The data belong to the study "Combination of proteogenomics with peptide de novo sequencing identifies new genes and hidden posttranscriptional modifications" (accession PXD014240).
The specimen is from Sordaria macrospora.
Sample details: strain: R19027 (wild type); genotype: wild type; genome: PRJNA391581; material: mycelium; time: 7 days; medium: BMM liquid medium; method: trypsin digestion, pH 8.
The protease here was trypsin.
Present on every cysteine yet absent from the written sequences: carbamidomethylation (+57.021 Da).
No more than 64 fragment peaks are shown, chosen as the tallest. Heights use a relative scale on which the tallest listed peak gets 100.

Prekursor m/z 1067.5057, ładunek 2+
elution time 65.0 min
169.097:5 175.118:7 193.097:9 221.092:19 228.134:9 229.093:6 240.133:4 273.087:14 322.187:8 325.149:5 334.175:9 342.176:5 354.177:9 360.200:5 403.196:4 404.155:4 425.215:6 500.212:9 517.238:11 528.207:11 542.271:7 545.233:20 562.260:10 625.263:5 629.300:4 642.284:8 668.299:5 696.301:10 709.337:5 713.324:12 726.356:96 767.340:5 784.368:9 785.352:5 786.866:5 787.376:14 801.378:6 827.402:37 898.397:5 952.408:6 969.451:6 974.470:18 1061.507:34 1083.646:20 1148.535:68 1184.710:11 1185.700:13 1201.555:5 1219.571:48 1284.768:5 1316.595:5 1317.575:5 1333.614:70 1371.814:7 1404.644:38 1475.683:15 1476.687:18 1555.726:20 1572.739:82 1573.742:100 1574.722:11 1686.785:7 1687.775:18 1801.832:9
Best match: GYLNNPAANASSFTPSGYFR 99%
Molecular formula: C96H136N26O30 | Calculated mass: 2132.9916 Da | Precursor error: +2.5 ppm | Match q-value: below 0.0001 | Taxon: Sordaria macrospora | Precursor neutral mass: 2132.997 Da | Residues whose order the peaks leave open: G1-Y2, G17-Y18
Peak labels: 169.097: int PA, 175.118: y1, 193.097: a2, 221.092: b2, 228.134: int LN, 229.093: int NN, 240.133: int PAA, 322.187: y2, 334.175: b3, 342.176: int LNN, 354.177: int NPAA, 425.215: int PAANA, 542.271: y4, 545.233: b5-NH3, 562.260: b5, 629.300: y5, 642.284: b6-NH3, 713.324: b7-NH3, 726.356: y6, 784.368: b8-NH3, 786.866: y15++, 827.402: y7, 898.397: b9-NH3, 974.470: y8, 1061.507: y9, 1148.535: y10, 1201.555: y11-H2O, 1219.571: y11, 1316.595: y12-NH3, 1333.614: y12, 1404.644: y13, 1475.683: y14, 1476.687: y14 iso1, 1555.726: y15-NH3, 1572.739: y15, 1573.742: y15 iso1, 1574.722: b16-H2O, 1686.785: y16